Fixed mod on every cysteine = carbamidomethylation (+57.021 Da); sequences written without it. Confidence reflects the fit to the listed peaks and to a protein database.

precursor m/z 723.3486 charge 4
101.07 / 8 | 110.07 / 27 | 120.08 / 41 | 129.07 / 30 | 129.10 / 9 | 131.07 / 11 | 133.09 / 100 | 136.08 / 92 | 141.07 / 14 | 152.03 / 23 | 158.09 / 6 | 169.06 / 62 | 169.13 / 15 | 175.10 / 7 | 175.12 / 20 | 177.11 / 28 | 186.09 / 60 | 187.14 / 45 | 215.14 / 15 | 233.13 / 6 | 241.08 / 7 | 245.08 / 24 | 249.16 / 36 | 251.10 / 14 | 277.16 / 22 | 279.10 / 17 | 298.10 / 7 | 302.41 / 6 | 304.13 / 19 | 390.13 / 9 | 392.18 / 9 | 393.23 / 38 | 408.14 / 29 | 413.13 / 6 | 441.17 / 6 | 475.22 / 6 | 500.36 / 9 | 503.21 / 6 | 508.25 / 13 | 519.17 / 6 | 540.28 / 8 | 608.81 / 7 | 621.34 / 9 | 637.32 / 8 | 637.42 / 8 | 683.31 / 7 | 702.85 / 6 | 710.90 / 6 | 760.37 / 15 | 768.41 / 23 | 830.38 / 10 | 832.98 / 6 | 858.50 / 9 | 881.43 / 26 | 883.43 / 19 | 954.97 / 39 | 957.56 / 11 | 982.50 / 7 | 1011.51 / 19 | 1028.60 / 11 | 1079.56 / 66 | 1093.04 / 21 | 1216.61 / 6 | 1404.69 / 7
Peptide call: GQEDYIYLFK[+114.0429]DSTHPVDFLDAFR
Estimated confidence: 0.99
Lower-ranked matches: nothing close
Calculated mass: 2889.3610 Da
Precursor error: +1.5 ppm
Cleavages seen: 16 of 22
Taxon: Homo sapiens
Neutral mass: 2889.365 Da
Stretches of unproven order: G1-Q2, E3-I6, S12-T13, A21-F22
Fragment annotation: 101.07 is imm. Q | 110.07 is imm. H | 120.08 is imm. F | 136.08 is imm. Y | 158.09 is a2 | 169.06 is b2-NH3 | 175.12 is y1 | 186.09 is b2 | 245.08 is int(ED) | 249.16 is int(YI-CO) | 251.10 is int(DY-CO) | 277.16 is int(YI) | 279.10 is int(DY) | 298.10 is b3-NH3 | 390.13 is int(EDY-H2O) | 392.18 is int(DYI) | 393.23 is y3 | 408.14 is int(EDY) | 413.13 is b4-NH3 | 441.17 is int(DSTH) | 508.25 is y4 | 540.28 is y9++ | 608.81 is y10++ | 621.34 is y5 | 702.85 is y12++ | 760.37 is y13++ | 768.41 is y6 | 881.43 is y14++ | 883.43 is y7 | 954.97 is y15++ | 982.50 is y8 | 1011.51 is y16++ | 1079.56 is y9 | 1093.04 is y17++ | 1216.61 is y10 | 1404.69 is y12

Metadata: Sample origin: Homo sapiens. Proteolysis: trypsin. Setup: Q Exactive, HCD.